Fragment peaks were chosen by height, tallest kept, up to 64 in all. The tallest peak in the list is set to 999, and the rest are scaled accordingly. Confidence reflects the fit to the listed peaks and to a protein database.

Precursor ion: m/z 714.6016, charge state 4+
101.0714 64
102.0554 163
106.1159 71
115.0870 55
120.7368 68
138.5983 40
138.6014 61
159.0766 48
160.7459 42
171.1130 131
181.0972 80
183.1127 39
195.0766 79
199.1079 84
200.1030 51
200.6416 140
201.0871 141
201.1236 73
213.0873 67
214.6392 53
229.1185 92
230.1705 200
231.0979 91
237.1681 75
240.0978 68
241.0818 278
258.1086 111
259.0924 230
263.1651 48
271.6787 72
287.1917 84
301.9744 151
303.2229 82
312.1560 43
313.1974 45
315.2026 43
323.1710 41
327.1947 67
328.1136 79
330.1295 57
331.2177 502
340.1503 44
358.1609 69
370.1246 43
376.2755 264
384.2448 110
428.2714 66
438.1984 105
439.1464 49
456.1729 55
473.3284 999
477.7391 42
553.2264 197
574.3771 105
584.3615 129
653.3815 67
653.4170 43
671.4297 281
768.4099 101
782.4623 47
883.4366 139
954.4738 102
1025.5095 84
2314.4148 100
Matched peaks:
  101.0714 Imm-Q
  102.0554 Imm-E
  159.0766 internal SA
  171.1130 internal PT-CO
  181.0972 internal PT-H2O
  199.1079 internal PT
  200.1030 internal AQ
  201.0871 internal AE
  201.1236 internal EV-CO
  229.1185 internal EV
  230.1705 tag ion
  231.0979 internal EE-CO
  237.1681 y2++
  240.0978 internal QE-H2O
  241.0818 internal EE-H2O
  258.1086 internal QE
  259.0924 internal EE
  303.2229 a1
  323.1710 internal PPQ
  330.1295 internal AEE
  331.2177 b1
  340.1503 internal EEV-H2O
  358.1609 internal EEV
  376.2755 y1
  428.2714 b2
  438.1984 internal PPQD
  456.1729 internal PQDD
  473.3284 y2
  553.2264 internal PPQDD
  574.3771 y3
  653.3815 b4
  653.4170 y4-H2O
  671.4297 y4
  768.4099 b5
  782.4623 y5-H2O
  883.4366 b6
  954.4738 b7
  1025.5095 b8
Peptide candidates:
1. (+229.16)-TPPQDDAAEEVEEESAQEPTPK(+229.16), probability 0.99
PTMs: a TMT 6/10/11-plex tag on the N-terminus and a TMT 6/10/11-plex tag on K22
Mass error: +0.4 ppm
From protein: Regulator of chromosome condensation (Rcc1, P25171)
Observed mass: 2854.377 Da
Stretches of unproven order: P3-Q4, E9-E18

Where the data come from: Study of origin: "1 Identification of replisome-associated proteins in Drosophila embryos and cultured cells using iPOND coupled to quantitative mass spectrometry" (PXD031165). The sample was taken from Drosophila melanogaster. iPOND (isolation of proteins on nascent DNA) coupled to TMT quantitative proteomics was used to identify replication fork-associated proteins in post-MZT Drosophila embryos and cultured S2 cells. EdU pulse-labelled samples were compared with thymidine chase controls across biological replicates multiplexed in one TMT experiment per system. Recorded for this sample: material: whole embryos; time: 3-5 h after egg laying (post-MZT); extract: iPOND streptavidin pull-down of EdU-labelled nascent chromatin; multiplexed conditions: EdU pulse and thymidine chase replicates. Proteins were proteolysed with trypsin. How were the ions fragmented? By HCD.